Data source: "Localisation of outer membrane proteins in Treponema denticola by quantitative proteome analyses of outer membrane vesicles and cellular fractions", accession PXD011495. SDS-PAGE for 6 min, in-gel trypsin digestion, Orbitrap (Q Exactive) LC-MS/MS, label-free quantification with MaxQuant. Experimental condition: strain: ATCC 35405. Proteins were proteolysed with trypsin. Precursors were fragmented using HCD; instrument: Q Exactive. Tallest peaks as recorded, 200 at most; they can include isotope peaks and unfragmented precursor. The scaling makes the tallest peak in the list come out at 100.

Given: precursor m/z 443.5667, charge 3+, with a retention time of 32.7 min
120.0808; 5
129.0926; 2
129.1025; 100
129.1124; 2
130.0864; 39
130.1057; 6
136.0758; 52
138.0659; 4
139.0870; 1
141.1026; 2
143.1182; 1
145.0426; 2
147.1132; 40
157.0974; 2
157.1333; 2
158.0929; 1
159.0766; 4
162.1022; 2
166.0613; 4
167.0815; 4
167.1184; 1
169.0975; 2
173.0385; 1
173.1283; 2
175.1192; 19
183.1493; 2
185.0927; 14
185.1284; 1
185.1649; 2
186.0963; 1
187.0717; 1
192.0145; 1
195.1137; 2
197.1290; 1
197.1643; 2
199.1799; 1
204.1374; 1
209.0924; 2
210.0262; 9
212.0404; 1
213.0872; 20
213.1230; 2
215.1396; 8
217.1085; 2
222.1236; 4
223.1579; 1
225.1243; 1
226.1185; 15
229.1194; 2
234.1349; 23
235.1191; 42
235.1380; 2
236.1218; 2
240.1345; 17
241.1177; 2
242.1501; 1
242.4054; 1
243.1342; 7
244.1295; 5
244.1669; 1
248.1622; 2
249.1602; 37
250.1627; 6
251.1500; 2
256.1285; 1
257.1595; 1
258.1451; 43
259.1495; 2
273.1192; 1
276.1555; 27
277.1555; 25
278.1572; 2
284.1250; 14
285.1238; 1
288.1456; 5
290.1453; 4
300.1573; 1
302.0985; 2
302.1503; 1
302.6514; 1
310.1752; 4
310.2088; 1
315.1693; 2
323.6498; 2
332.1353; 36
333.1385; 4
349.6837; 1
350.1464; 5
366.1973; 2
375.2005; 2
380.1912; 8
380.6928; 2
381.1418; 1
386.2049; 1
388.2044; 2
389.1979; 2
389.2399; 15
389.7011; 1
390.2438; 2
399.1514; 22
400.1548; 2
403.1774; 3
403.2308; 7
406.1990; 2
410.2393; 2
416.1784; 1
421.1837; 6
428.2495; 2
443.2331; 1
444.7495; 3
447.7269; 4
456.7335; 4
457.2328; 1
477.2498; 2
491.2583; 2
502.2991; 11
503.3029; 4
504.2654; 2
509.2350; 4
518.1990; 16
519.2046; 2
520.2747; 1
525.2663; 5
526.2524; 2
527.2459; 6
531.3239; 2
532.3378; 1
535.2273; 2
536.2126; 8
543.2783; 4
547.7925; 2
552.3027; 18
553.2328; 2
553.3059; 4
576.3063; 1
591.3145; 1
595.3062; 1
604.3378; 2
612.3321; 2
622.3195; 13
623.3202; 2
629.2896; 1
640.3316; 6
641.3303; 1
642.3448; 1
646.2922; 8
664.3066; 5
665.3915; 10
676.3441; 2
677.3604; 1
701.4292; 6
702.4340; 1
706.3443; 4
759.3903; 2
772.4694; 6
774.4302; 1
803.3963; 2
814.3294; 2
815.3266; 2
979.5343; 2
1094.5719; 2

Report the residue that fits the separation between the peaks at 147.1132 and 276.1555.
Peak-to-peak difference 129.0423; matches glutamate (E), residue mass 129.0426.

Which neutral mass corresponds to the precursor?
A neutral mass of 1327.678 Da follows from (m/z − 1.00728) × 3.

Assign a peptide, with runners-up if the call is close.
{"HPDADKLYIEK": "99%"}

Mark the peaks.
* 129.1025 = y1-H2O
* 130.0864 = y1-NH3
* 130.1057 = y1-H2O 13C
* 136.0758 = Imm-Y
* 147.1132 = y1
* 159.0766 = int DA-CO
* 185.0927 = int PD-CO
* 186.0963 = int PD-CO 13C
* 187.0717 = int DA
* 213.0872 = int PD
* 215.1396 = int IE-CO
* 217.1085 = b2-H2O
* 225.1243 = int IE-H2O
* 235.1191 = b2
* 236.1218 = b2 13C
* 243.1342 = int IE
* 244.1295 = int DK
* 249.1602 = int LY-CO
* 250.1627 = int LY-CO 13C
* 258.1451 = y2-H2O
* 259.1495 = y2-H2O 13C
* 276.1555 = y2
* 277.1555 = int LY
* 278.1572 = int LY 13C
* 284.1250 = int PDA
* 302.0985 = int DAD
* 315.1693 = int ADK
* 323.6498 = b6-H2O++
* 332.1353 = b3-H2O
* 333.1385 = b3-H2O 13C
* 350.1464 = b3
* 380.1912 = b7-H2O++
* 380.6928 = b7-H2O++ 13C
* 389.1979 = b7++
* 389.2399 = y3
* 389.7011 = b7++ 13C
* 390.2438 = y3 13C
* 399.1514 = int PDAD
* 400.1548 = int PDAD 13C
* 403.1774 = b4-H2O
* 406.1990 = int YIE
* 421.1837 = b4
* 428.2495 = int ADKL
* 518.1990 = b5-H2O
* 519.2046 = b5-H2O 13C
* 520.2747 = int DKLY
* 527.2459 = int PDADK
* 536.2126 = b5
* 547.7925 = y9++
* 552.3027 = y4
* 553.3059 = y4 13C
* 640.3316 = int PDADKL
* 641.3303 = int PDADKL 13C
* 646.2922 = b6-H2O
* 664.3066 = b6
* 665.3915 = y5
* 1094.5719 = y9

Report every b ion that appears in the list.
b2, b3, b4, b5, b6 and b7.

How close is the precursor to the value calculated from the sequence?
Calculated m/z: 443.5663; error: +0.8 ppm.

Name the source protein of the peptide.
Methionine--tRNA ligase (metG, Q73NT9), residues 639 to 649.